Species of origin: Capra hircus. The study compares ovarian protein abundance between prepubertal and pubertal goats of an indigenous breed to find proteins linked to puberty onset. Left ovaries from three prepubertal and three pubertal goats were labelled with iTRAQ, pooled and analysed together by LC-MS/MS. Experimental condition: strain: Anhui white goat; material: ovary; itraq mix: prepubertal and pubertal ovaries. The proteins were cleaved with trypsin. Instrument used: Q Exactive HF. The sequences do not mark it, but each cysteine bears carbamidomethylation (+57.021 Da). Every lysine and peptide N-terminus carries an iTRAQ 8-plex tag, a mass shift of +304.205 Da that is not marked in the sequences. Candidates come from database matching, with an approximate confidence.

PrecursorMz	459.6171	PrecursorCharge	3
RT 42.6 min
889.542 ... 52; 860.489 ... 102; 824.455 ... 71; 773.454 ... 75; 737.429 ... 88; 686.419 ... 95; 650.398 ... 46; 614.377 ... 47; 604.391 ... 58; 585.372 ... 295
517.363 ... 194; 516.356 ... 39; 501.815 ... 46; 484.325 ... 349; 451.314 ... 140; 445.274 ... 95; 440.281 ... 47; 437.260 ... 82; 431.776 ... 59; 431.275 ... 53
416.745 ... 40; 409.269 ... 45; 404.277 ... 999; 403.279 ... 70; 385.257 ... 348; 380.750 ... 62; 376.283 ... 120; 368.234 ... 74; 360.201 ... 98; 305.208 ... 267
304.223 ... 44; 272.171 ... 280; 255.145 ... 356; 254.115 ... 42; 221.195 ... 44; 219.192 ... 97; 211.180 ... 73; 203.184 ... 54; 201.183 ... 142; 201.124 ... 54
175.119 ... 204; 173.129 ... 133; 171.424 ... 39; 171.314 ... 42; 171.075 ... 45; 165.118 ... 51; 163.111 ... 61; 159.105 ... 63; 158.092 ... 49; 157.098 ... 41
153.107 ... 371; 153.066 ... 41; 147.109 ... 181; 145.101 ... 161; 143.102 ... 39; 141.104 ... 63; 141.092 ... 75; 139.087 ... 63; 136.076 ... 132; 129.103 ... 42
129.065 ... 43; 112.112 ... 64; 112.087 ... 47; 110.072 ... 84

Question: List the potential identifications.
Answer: VLSSTTVLPR
Confidence: 99%

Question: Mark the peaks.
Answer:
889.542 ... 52 ?; 860.489 ... 102 y8; 824.455 ... 71 ?; 773.454 ... 75 y7; 737.429 ... 88 ?; 686.419 ... 95 y6; 650.398 ... 46 ?; 614.377 ... 47 ?; 604.391 ... 58 b3; 585.372 ... 295 y5
517.363 ... 194 b2; 516.356 ... 39 ?; 501.815 ... 46 ?; 484.325 ... 349 y4; 451.314 ... 140 ?; 445.274 ... 95 ?; 440.281 ... 47 ?; 437.260 ... 82 ?; 431.776 ... 59 ?; 431.275 ... 53 ?
416.745 ... 40 ?; 409.269 ... 45 ?; 404.277 ... 999 b1; 403.279 ... 70 ?; 385.257 ... 348 y3; 380.750 ... 62 ?; 376.283 ... 120 a1; 368.234 ... 74 y3-NH3; 360.201 ... 98 ?; 305.208 ... 267 ?
304.223 ... 44 ?; 272.171 ... 280 y2; 255.145 ... 356 y2-NH3; 254.115 ... 42 ?; 221.195 ... 44 ?; 219.192 ... 97 ?; 211.180 ... 73 ?; 203.184 ... 54 ?; 201.183 ... 142 ?; 201.124 ... 54 int. LS
175.119 ... 204 y1; 173.129 ... 133 int. LS-CO; 171.424 ... 39 ?; 171.314 ... 42 ?; 171.075 ... 45 ?; 165.118 ... 51 ?; 163.111 ... 61 ?; 159.105 ... 63 ?; 158.092 ... 49 y1-NH3; 157.098 ... 41 ?
153.107 ... 371 ?; 153.066 ... 41 ?; 147.109 ... 181 ?; 145.101 ... 161 ?; 143.102 ... 39 ?; 141.104 ... 63 ?; 141.092 ... 75 ?; 139.087 ... 63 ?; 136.076 ... 132 ?; 129.103 ... 42 ?
129.065 ... 43 ?; 112.112 ... 64 ?; 112.087 ... 47 imm. R-NH3; 110.072 ... 84 ?

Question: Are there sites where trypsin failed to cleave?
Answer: Zero.

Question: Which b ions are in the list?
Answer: b1, b2 and b3.

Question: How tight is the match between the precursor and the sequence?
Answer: By calculation the m/z is 459.6187, which means an error of -3.4 ppm.